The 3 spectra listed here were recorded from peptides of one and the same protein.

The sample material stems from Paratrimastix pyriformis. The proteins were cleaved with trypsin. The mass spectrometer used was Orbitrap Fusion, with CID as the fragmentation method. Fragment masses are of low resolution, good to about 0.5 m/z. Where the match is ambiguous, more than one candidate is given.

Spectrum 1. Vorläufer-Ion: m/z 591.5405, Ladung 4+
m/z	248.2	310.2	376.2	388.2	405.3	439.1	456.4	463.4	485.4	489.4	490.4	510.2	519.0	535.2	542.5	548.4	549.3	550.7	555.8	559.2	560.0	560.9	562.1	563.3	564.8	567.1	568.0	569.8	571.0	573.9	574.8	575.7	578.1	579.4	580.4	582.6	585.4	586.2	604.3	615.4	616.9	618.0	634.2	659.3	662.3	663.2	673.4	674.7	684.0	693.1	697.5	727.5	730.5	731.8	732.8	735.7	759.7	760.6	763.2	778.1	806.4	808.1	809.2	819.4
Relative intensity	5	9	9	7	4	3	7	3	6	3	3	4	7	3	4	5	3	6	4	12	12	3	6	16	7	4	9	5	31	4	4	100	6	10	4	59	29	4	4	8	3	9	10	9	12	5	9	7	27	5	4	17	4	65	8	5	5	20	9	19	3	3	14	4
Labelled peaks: {"388.2": "y3 +NVR", "615.4": "y10++", "684.0": "y11++ +H", "727.5": "y12++ +S", "778.1": "y13++ +T", "563.3": "b3 +[+229.1629]-FGE", "662.3": "b4 +V", "659.3": "b15+++", "535.2": "a3", "568.0": "b8++ or y14+++", "809.2": "b5 or b12++", "663.2": "b4 13C"}
Peptide matches: {"[+229.1629]-FGEVM[+15.9949]TSHERPTGWDNVR": "99%"}

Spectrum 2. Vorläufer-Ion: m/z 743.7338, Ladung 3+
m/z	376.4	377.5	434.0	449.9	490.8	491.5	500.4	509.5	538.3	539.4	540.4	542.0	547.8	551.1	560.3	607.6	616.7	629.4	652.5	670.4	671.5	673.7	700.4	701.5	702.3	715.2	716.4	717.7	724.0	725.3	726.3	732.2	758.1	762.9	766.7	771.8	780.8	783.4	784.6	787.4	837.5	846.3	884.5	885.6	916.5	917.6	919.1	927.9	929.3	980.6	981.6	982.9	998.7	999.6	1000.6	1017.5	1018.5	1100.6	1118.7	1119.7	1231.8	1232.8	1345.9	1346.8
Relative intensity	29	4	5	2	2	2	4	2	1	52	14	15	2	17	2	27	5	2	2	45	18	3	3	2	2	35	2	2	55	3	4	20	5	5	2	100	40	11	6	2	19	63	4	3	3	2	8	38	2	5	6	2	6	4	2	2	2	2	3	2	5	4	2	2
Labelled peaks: {"376.4": "y1 +K[+229.1629]", "539.4": "y2 +Y", "670.4": "y3 +M", "783.4": "y4 +L", "884.5": "y5 +T", "998.7": "y6 +N", "700.4": "b5", "916.5": "b7 +SE", "1017.5": "b8 +T", "1118.7": "b9 +T", "1231.8": "b10 +L", "616.7": "b10++", "1345.9": "b11 +N", "724.0": "b12++ +T", "780.8": "b13++ +L", "846.3": "b14++ +M", "927.9": "b15++ +Y", "980.6": "y6-H2O", "981.6": "y6-NH3", "1100.6": "b9-H2O", "551.1": "b9-H2O++", "715.2": "b12-H2O++", "771.8": "b13-H2O++", "377.5": "y1 13C", "540.4": "y2 13C", "671.5": "y3 13C", "701.5": "b5 13C", "784.6": "y4 13C", "917.6": "b7 13C", "1018.5": "b8 13C", "1119.7": "b9 13C", "1232.8": "b10 13C", "1346.8": "b11 13C"}
Peptide matches: {"[+229.1629]-VDGQASETTLNTLMYK[+229.1629]": "99%"}

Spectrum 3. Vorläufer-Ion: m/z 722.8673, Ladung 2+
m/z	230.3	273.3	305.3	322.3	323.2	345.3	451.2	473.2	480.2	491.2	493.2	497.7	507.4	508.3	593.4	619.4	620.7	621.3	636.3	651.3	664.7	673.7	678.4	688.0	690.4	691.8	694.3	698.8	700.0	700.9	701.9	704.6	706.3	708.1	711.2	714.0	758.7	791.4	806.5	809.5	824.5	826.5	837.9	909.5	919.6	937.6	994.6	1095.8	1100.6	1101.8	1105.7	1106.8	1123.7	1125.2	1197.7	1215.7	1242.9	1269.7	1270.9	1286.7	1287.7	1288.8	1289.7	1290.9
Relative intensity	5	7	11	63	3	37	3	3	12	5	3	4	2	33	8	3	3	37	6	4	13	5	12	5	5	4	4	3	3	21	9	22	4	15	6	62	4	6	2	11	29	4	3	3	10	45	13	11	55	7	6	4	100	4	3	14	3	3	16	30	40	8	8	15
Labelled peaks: {"322.3": "y2 +FR", "451.2": "y3 +E", "824.5": "y7", "937.6": "y8 +L", "1100.6": "y9 +Y", "345.3": "b1 +[+229.1629]-D", "621.3": "b3 +YL", "809.5": "b5 +TS", "994.6": "b7 +QG", "1123.7": "b8 +E", "1270.9": "b9 +F", "305.3": "y2-NH3", "619.4": "y5-NH3", "706.3": "y6-NH3", "806.5": "y7-H2O", "704.6": "b4-H2O", "791.4": "b5-H2O", "1105.7": "b8-H2O", "480.2": "a2", "593.4": "a3", "508.3": "y4 or b2", "919.6": "b6-H2O or y8-H2O", "714.0": "p-H2O++", "1101.8": "y9 13C", "1106.8": "b8-H2O 13C"}
Peptide matches: {"[+229.1629]-DYLTSQGEFR": "99%"}

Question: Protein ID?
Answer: dolichyl-diphosphooligosaccharide--protein glycotransferase (PAPYR_2101, A0ABQ8UQT7).